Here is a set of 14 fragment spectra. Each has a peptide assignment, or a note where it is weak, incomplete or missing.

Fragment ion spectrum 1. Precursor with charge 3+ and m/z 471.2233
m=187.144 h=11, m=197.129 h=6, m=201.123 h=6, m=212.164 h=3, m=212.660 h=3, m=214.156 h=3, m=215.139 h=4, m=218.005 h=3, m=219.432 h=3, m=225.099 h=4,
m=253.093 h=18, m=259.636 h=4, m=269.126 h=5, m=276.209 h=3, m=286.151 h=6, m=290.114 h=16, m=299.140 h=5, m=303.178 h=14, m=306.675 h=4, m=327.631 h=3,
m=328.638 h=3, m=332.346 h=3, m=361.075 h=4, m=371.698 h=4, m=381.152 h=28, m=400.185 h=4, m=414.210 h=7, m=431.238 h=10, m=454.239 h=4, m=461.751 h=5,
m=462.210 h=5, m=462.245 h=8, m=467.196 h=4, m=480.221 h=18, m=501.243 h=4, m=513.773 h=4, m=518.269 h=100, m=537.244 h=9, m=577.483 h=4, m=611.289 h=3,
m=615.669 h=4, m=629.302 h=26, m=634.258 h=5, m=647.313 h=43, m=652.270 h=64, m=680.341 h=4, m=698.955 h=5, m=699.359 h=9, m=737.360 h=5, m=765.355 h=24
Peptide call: DHQVGDLESQQR (99%)
Mods: none
Formula: C56H90N20O23
Intensity explained: 74%
Source protein: Rho-type GTPase-activating protein 2 (RGA2, Q06407)
Location: 721-732
Peak labels: 225.099 a2+, 253.093 b2+, 259.636 y4++, 269.126 b5++, 286.151 y2-NH3+, 303.178 y2+, 371.698 y6-H2O++, 381.152 b3+, 400.185 int QVGD, 414.210 y3-NH3+, 431.238 y3+, 462.210 b4-H2O+, 480.221 b4+, 501.243 y4-NH3+, 518.269 y4+, 537.244 b5+, 629.302 y5-H2O+, 634.258 b6-H2O+, 647.313 y5+, 652.270 b6+, 737.360 a7+, 765.355 b7+

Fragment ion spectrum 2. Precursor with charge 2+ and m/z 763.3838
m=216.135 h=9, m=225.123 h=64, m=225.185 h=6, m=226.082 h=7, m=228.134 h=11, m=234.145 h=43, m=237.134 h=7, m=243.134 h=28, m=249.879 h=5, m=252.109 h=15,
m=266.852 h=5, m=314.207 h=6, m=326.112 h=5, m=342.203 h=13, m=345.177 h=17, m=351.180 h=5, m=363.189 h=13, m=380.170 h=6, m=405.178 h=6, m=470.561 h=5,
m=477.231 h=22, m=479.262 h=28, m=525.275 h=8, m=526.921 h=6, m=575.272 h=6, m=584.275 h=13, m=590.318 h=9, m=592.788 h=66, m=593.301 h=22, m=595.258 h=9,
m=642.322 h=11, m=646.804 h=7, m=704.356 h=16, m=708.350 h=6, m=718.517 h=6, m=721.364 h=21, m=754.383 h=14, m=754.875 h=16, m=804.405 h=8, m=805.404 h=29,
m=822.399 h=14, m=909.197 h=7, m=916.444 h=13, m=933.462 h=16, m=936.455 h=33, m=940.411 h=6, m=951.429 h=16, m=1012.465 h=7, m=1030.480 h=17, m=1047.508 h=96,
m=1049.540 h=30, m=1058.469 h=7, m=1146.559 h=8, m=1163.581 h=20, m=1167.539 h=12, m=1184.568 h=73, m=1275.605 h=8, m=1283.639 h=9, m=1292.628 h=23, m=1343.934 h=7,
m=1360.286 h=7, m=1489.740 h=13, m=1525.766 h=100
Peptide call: [+42.0106]-SLVHNQTNLNESK (99%)
Mods: acetylation on the N-terminus
Formula: C63H104N20O24
Intensity explained: 86%
Source protein: Protein WHI4 (WHI4, Q07655)
Location: 2-14
Peak labels: 216.135 y2-H2O+, 225.123 b2-H2O+, 228.134 int NL, 234.145 y2+, 237.134 int VH, 243.134 b2+, 252.109 int HN, 314.207 a3+, 342.203 b3+, 345.177 y3-H2O+, 351.180 int VHN, 363.189 y3+, 380.170 int HNQ, 477.231 y4+, 479.262 b4+, 525.275 b9++, 584.275 y10-NH3++, 590.318 y5+, 592.788 y10++, 593.301 b5+, 642.322 y11++, 704.356 y6+, 721.364 b6+, 754.383 prec-H2O++, 754.875 prec-NH3++, 804.405 b7-H2O+, 805.404 y7+, 916.444 y8-NH3+, 933.462 y8+, 936.455 b8+, 1030.480 y9-NH3+, 1047.508 y9+, 1049.540 b9+, 1146.559 b10-NH3+, 1163.581 b10+, 1167.539 y10-NH3+, 1184.568 y10+, 1275.605 b11-NH3+, 1283.639 y11+, 1292.628 b11+, 1525.766 prec+

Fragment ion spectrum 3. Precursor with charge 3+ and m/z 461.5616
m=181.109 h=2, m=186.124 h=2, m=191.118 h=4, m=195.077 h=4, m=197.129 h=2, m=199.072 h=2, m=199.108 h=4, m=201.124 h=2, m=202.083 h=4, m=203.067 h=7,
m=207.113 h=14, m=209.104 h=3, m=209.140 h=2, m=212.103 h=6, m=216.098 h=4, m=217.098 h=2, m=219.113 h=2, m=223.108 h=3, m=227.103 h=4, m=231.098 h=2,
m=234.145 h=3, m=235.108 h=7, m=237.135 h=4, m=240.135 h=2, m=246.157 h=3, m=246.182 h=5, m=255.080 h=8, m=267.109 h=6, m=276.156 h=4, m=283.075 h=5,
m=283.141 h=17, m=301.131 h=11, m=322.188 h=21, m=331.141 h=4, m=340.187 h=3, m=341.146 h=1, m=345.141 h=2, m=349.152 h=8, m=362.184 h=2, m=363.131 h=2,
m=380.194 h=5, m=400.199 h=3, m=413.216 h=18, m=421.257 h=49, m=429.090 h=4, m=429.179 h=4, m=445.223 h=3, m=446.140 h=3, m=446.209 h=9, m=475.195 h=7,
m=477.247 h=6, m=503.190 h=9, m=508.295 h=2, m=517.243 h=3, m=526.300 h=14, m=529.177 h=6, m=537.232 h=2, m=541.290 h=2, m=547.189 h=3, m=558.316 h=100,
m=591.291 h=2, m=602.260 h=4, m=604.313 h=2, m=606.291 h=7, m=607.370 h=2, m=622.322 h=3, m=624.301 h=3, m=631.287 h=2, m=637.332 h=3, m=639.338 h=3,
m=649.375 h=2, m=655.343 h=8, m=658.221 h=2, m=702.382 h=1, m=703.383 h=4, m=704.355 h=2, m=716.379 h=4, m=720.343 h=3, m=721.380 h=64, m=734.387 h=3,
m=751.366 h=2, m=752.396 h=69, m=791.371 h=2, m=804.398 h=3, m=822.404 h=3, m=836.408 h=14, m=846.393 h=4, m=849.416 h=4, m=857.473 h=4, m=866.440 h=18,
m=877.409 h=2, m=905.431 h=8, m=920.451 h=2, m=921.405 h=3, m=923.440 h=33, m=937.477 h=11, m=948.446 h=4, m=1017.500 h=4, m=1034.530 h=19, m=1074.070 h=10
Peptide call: AQNWVEELHEK (90%)
Mods: none
Formula: C61H91N17O20
Intensity explained: 8%
Source protein: GTP-binding protein YPT53 (YPT53, P36019)
Location: 103-113
Peak labels: 207.113 y3++, 276.156 y2+, 413.216 y3+, 526.300 y4+, 637.332 y5-H2O+, 655.343 y5+

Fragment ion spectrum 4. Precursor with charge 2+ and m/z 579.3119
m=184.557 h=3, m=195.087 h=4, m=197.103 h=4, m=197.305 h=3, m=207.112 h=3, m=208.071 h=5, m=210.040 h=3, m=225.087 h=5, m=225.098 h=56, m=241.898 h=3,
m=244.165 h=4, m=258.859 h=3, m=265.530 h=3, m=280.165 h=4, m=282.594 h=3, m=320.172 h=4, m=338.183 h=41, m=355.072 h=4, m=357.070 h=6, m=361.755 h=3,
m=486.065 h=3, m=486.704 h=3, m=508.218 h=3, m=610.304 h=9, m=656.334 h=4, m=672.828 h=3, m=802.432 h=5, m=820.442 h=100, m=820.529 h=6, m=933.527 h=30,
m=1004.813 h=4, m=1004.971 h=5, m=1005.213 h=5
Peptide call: SHLPISSTSTK (90%)
Mods: none
Formula: C49H84N14O18
Intensity explained: 73%
Source protein: Transcriptional regulatory protein TOD6 (TOD6, P34219)
Location: 48-58
Peak labels: 197.103 a2+, 225.098 b2+, 320.172 b3-H2O+, 338.183 b3+, 610.304 y6+, 802.432 y8-H2O+, 820.442 y8+, 933.527 y9+

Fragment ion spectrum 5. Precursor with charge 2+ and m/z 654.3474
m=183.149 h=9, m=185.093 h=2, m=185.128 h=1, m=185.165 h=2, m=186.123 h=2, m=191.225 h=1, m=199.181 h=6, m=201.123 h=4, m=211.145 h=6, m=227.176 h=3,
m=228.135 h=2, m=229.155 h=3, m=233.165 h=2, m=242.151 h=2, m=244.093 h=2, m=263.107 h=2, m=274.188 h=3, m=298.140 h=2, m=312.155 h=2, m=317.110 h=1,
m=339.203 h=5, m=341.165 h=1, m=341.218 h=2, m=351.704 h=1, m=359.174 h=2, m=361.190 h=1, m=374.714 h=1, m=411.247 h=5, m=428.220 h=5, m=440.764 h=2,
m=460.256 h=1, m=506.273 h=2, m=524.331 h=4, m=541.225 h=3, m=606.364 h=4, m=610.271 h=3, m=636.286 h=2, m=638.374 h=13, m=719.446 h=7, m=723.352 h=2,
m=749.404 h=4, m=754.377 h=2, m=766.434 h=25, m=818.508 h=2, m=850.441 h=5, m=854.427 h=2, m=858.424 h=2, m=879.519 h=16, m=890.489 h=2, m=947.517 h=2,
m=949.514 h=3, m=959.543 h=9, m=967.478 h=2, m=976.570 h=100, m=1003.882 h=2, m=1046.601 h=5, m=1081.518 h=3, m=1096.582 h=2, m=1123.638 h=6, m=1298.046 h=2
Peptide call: LLNMILSMMNK (90%)
Mods: none
Formula: C56H102N14O15S3
Intensity explained: 6%
Source protein: Small ribosomal subunit protein uS3m (VAR1, P02381)
Location: 5-15
Peak labels: 199.181 a2+, 227.176 b2+, 341.218 b3+, 610.271 y5+, 723.352 y6+, 967.478 y8+, 1081.518 y9+

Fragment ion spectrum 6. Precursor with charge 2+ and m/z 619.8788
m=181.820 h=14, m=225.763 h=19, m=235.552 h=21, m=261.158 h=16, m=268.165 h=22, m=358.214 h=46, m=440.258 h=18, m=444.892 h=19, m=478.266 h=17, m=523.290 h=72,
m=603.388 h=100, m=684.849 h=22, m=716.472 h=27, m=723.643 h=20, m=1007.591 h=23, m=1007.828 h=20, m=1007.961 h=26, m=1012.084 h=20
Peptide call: [-17.0265]-QLANLIPFIVK (60%)
Peak labels: 261.158 int FI, 268.165 a3+, 358.214 int IPF, 523.290 b5+, 603.388 y5+, 716.472 y6+

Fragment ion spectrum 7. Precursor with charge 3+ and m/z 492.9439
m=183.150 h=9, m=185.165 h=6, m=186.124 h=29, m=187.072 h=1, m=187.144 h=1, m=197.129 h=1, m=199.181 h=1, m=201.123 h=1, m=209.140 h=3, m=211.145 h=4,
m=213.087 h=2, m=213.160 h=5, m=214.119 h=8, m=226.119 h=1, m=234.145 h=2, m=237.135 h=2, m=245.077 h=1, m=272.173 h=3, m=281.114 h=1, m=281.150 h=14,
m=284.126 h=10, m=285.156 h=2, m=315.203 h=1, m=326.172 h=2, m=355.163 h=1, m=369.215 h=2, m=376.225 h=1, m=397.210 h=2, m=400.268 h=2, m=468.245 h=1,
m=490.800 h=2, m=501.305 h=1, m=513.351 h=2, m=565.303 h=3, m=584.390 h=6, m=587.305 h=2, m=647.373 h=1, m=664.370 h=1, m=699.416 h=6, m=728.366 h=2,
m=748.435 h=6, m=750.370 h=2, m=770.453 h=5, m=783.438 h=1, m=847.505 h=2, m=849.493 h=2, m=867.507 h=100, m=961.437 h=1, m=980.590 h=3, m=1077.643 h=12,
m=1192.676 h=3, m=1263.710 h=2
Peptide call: NVADPLPADALKPR (99%)
Mods: none
Formula: C65H109N19O20
Intensity explained: 78%
Source protein: Pro-apoptotic serine protease NMA111 (NMA111, P53920)
Location: 516-529
Peak labels: 183.150 int PL-CO, 186.124 a2+, 187.072 int AD, 211.145 int PL, 213.087 int DP, 214.119 b2+, 272.173 y2+, 284.126 int ADP, 285.156 b3+, 326.172 int DPL, 355.163 int PADA, 397.210 int ADPL, 400.268 y3+, 468.245 int PADAL, 490.800 y9++, 513.351 y4+, 565.303 int PLPADA, 584.390 y5+, 699.416 y6+, 770.453 y7+, 849.493 y8-H2O+, 867.507 y8+, 980.590 y9+, 1077.643 y10+, 1192.676 y11+, 1263.710 y12+

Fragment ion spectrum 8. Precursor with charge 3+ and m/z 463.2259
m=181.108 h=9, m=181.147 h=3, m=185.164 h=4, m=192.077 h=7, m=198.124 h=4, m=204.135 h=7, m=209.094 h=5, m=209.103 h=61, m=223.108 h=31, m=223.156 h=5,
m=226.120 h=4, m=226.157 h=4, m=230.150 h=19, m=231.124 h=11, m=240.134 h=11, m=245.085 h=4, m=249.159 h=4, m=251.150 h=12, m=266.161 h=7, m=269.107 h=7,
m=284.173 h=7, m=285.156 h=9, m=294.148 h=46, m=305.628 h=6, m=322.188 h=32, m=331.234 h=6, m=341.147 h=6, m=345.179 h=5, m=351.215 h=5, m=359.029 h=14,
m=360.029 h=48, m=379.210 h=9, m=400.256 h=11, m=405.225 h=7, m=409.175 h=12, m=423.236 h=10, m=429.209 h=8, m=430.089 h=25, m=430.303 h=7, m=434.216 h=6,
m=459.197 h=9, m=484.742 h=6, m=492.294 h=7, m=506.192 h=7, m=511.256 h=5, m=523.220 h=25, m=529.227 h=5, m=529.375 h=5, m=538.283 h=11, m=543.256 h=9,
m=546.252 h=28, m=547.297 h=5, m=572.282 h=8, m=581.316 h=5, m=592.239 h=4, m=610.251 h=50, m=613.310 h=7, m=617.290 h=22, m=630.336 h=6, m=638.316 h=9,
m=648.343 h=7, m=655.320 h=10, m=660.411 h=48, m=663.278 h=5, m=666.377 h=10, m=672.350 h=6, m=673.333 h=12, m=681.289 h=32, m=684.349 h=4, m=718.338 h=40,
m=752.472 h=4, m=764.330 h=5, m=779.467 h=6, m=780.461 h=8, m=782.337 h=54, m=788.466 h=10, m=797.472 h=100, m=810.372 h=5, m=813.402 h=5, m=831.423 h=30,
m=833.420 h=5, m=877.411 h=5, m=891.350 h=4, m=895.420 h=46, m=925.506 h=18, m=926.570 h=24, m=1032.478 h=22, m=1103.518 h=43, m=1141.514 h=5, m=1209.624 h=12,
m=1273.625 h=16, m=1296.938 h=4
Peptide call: NGIAHLTASNDM[+15.9949]K (99%)
Mods: oxidation on M12
Formula: C56H94N18O21S
Intensity explained: 46%
Source protein: Acetyl-CoA carboxylase, mitochondrial (HFA1, P32874)
Location: 1831-1843
Peak labels: 230.150 y2-CH4SO+, 285.156 b3+, 294.148 y2+, 305.628 y5++, 322.188 int IAH, 341.147 y6++, 345.179 y3-CH4SO+, 379.210 int GIAH, 409.175 y3+, 423.236 int AHLT, 506.192 y4-NH3+, 523.220 y4+, 543.256 y10-H2O++, 546.252 y5-CH4SO+, 592.239 y5-H2O+, 610.251 y5+, 617.290 y6-CH4SO+, 663.278 y6-H2O+, 681.289 y6+, 718.338 y7-CH4SO+, 764.330 y7-H2O+, 782.337 y7+, 831.423 y8-CH4SO+, 877.411 y8-H2O+, 895.420 y8+, 1032.478 y9+, 1103.518 y10+, 1209.624 y12-CH4SO+, 1273.625 y12+

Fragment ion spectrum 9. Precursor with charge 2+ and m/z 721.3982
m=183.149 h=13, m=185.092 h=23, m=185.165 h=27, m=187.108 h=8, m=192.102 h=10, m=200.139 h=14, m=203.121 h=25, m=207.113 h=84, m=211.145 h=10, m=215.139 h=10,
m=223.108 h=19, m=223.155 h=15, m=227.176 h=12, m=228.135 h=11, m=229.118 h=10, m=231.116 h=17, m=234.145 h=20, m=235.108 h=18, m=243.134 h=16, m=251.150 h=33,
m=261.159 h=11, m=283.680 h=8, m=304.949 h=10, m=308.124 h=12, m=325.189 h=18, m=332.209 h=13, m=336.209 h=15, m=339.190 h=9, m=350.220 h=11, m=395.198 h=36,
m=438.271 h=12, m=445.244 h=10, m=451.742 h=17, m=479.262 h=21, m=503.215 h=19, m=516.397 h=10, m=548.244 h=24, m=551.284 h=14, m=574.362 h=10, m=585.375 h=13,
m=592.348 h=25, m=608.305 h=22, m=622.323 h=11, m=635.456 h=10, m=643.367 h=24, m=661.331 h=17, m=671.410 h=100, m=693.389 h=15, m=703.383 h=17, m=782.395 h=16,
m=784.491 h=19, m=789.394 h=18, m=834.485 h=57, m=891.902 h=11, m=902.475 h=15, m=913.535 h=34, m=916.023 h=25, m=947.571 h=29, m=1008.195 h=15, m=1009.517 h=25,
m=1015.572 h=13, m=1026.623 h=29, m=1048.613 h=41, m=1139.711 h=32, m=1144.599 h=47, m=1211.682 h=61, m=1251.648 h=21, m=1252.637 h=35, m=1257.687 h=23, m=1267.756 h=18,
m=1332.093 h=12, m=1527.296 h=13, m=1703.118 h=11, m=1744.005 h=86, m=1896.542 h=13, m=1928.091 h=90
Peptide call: VMYTLINSFVVR (90%)
Mods: none
Formula: C67H108N16O17S
Intensity explained: 15%
Source protein: Transcription initiation factor TFIID subunit 2 (TAF2, P23255)
Location: 1257-1268
Peak labels: 203.121 a2+, 231.116 b2+, 608.305 b5+, 703.383 b6-H2O+, 834.485 y7+, 947.571 y8+, 1048.613 y9+, 1211.682 y10+

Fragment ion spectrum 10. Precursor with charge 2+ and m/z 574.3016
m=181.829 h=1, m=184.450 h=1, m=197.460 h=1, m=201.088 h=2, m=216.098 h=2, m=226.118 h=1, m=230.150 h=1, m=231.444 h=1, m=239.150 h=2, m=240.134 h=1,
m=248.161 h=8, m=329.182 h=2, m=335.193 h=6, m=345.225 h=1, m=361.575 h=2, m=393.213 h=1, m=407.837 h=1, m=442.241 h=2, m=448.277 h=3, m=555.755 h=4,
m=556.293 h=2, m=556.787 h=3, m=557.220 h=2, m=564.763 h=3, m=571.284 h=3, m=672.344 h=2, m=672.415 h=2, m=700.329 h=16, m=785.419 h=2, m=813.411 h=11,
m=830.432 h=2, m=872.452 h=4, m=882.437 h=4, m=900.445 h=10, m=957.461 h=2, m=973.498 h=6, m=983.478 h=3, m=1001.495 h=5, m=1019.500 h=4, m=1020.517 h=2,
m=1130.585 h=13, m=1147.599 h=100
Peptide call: GLRDEELSTK (99%)
Mods: none
Formula: C47H82N14O19
Intensity explained: 76%
Source protein: MYG1 protein YER156C (YER156C, P40093)
Location: 296-305
Peak labels: 230.150 y2-H2O+, 248.161 y2+, 335.193 y3+, 442.241 b4+, 448.277 y4+, 571.284 b5+, 700.329 b6+, 785.419 a7+, 813.411 b7+, 872.452 a8+, 882.437 b8-H2O+, 900.445 b8+, 973.498 a9+, 983.478 b9-H2O+, 1001.495 b9+, 1147.599 prec+

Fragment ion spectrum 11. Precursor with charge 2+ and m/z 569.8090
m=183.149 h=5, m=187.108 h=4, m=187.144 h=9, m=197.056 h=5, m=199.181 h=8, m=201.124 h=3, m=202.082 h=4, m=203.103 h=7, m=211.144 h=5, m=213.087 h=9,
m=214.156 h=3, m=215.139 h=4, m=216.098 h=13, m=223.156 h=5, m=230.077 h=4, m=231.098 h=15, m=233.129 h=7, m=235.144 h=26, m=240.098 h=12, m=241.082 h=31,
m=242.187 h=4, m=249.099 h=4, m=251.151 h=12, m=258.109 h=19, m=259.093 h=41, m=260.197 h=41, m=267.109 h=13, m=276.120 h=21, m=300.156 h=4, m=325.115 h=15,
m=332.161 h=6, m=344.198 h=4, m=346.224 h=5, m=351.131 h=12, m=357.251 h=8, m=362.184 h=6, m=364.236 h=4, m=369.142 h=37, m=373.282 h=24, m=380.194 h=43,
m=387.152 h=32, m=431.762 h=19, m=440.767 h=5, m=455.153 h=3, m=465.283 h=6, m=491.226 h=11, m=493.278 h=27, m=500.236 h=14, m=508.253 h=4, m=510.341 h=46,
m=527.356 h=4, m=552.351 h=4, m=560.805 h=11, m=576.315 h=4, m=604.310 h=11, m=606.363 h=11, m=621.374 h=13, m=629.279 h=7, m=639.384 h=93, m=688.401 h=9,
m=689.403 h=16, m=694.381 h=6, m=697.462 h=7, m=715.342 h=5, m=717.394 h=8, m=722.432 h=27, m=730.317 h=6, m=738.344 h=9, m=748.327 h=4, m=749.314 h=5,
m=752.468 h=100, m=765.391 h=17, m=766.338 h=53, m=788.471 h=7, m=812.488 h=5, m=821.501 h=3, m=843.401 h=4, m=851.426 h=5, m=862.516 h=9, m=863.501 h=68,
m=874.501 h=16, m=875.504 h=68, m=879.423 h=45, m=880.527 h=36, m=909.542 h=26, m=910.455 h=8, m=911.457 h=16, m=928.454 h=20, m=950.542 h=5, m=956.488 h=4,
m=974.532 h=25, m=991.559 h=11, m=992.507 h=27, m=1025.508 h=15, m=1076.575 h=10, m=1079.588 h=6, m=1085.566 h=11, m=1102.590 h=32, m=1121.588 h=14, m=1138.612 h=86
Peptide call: NDPDGLGLPLK (90%)
Mods: none
Formula: C50H83N13O17
Intensity explained: 16%
Source protein: Proteasome activator BLM10 (BLM10, P43583)
Location: 1829-1839
Peak labels: 202.082 a2+, 230.077 b2+, 242.187 y2-H2O+, 260.197 y2+, 357.251 y3+, 527.356 y5+, 560.805 prec-H2O++, 697.462 y7+, 812.488 y8+, 851.426 a9+, 879.423 b9+, 909.542 y9+, 992.507 b10+, 1138.612 prec+

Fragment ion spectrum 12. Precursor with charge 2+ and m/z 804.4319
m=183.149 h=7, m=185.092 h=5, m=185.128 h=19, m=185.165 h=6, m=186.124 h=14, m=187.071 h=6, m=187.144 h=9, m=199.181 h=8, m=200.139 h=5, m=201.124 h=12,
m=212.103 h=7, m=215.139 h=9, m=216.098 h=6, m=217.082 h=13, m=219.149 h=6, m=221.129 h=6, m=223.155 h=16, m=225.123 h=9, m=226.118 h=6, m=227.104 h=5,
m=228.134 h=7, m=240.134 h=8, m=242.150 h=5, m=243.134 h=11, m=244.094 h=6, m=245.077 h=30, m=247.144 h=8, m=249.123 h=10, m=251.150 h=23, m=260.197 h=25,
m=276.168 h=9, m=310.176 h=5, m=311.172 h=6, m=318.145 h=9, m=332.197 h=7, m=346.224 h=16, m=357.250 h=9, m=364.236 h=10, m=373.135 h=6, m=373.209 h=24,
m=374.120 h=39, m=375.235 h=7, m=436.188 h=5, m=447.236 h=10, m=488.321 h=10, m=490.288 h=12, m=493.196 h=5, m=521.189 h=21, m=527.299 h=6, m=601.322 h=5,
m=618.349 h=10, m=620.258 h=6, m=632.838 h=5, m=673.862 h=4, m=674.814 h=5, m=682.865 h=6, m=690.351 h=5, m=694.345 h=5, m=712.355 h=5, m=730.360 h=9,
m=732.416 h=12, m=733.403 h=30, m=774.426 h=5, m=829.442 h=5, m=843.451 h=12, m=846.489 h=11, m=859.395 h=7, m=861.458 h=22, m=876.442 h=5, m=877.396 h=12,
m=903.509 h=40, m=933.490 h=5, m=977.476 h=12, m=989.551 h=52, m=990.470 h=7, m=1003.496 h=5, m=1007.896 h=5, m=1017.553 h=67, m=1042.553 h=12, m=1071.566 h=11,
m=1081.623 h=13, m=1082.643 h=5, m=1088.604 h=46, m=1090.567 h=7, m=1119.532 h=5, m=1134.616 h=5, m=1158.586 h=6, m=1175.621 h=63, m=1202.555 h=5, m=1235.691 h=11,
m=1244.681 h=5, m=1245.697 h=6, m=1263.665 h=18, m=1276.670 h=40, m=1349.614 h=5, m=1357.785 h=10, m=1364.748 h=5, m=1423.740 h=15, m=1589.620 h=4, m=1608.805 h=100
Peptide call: LAFTSANGLNMIVTR (99%)
Mods: none
Formula: C70H118N20O21S
Intensity explained: 26%
Source protein: DNA repair protein RAD50 (RAD50, P12753)
Location: 82-96
Peak labels: 185.128 b2+, 276.168 y2+, 332.197 b3+, 375.235 y3+, 488.321 y4+, 733.403 y6+, 846.489 y7+, 903.509 y8+, 1017.553 y9+, 1071.566 y10-NH3+, 1158.586 y11-NH3+, 1175.621 y11+, 1276.670 y12+, 1423.740 y13+

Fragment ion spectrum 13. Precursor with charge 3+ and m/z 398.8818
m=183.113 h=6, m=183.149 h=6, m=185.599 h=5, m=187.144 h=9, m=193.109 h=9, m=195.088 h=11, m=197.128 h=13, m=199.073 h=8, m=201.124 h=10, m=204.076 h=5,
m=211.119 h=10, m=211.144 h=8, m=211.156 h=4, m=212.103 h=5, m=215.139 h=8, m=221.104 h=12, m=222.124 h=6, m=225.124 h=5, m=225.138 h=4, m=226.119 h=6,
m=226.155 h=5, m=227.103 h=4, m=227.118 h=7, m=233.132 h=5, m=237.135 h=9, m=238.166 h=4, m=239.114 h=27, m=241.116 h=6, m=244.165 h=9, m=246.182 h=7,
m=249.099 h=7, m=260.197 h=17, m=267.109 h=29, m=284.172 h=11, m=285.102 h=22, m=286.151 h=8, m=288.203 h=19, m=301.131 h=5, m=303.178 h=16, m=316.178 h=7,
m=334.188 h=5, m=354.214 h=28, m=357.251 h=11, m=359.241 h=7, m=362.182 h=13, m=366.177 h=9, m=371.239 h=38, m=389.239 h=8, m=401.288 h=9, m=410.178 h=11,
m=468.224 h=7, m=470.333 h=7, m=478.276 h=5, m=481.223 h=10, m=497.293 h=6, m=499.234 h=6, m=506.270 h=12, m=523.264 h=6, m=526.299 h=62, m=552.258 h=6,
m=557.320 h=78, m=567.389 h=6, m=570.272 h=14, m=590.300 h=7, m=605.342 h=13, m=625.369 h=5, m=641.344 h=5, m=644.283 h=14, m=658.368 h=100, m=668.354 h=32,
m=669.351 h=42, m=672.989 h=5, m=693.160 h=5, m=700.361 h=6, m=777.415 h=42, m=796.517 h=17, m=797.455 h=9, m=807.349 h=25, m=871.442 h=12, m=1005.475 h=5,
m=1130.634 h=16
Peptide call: HM[+15.9949]LTAVHELK (99%)
Mods: oxidation on M2
Formula: C52H87N15O15S
Intensity explained: 21%
Source protein: Pentafunctional AROM polypeptide (ARO1, P08566)
Location: 455-464
Peak labels: 221.104 b2-CH4SO+, 241.116 b4-H2O++, 260.197 y2+, 285.102 b2+, 334.188 b3-CH4SO+, 389.239 y3+, 468.224 b8++, 481.223 b4-H2O+, 499.234 b4+, 506.270 b5-CH4SO+, 526.299 y4+, 552.258 b5-H2O+, 570.272 b5+, 605.342 b6-CH4SO+, 625.369 y5+, 797.455 y7+, 871.442 b8-CH4SO+

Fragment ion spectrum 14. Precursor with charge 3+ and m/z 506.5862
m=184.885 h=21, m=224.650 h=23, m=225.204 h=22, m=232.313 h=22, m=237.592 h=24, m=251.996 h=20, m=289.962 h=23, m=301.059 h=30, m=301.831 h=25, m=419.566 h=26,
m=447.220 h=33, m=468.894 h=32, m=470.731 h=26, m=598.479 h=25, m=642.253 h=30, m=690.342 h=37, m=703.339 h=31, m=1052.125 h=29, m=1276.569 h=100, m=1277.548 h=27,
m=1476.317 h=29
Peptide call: LKDNDELDKDANK (90%)
Mods: none
Formula: C62H104N18O26
Intensity explained: 32%
Source protein: V-type ATPase assembly factor PKR1 (PKR1, Q03880)
Location: 75-87
Peak labels: 447.220 y4+, 468.894 y12+++, 690.342 y6+, 1276.569 y11+

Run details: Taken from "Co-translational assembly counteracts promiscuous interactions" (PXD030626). The specimen is from Saccharomyces cerevisiae. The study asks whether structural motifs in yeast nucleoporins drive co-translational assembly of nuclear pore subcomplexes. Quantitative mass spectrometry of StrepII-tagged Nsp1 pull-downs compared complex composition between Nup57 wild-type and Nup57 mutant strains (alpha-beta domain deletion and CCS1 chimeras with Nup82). Proteins were subjected to digestion with trypsin. MS/MS acquired on Orbitrap Fusion Lumos. Where isotope peaks gave a fragment's charge, it was converted to its singly charged m/z.